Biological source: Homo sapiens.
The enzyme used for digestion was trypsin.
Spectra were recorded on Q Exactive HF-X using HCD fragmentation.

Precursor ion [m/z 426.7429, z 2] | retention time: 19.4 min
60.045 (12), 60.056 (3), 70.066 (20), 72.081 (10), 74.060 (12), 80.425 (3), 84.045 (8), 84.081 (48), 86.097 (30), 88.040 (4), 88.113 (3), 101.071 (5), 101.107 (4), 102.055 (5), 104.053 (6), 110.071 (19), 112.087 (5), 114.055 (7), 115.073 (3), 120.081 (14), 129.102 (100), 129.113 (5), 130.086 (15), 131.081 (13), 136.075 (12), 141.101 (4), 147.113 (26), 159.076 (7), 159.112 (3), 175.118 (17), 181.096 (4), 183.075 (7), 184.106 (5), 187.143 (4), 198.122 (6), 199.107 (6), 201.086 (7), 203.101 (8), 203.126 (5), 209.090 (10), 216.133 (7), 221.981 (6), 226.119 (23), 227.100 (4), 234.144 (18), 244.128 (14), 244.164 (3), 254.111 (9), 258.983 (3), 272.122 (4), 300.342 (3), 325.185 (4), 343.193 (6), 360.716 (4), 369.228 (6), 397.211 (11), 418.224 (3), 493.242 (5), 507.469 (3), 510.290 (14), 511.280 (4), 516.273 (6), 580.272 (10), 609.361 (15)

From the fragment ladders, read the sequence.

The precursor, m/z 426.7429 with charge state 2+, has neutral mass 851.471 Da.

From a start of water plus a proton (19.018), the y ions read from the C-terminal end:
y1 147.113: +128.095 = K
y2 234.144: +87.031 = S
y3 397.211: +163.067 = Y
y4 510.290: +113.079 = L/I
y5 609.361: +99.071 = V
Spacing between the final y ion and MH+: 243.12 = a gap that fits D + K, or G + W, or R + S (order open)

b-ion ladder, read starting at the N-terminus, from a single proton (1.007):
b2 244.128: +243.121 = a gap that fits D + K, or G + W, or R + S (order open)
b3 343.193: +99.065 = V

So far the sequence reads <243.121>VLYSK, with masses in place of the unread parts. I and L are not distinguished.

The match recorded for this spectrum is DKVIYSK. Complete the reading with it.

DK weighs 243.122, for the gap of 243.121.
The peptide's calculated mass is 851.475 Da.

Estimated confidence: 99%
Labelled peaks: y(1) (147.113) | y(2) (234.144) | y(3) (397.211) | y(4) (510.290) | y(5) (609.361) | y(6)^2 (369.228) | b(2) (244.128) | b(3) (343.193) | y(1)-18 (129.102) | y(1)-17 (130.086) | y(6)-17^2 (360.716) | b(2)-18 (226.119) | b(2)-17 (227.100) | b(3)-18 (325.185) | a(1) (88.040) | a(2) (216.133) | prec-17^2 (418.224) | imm S (60.045) | imm V (72.081) | imm K-17 (84.081) | imm L/I (86.097) | imm K (101.107) | imm Y (136.075)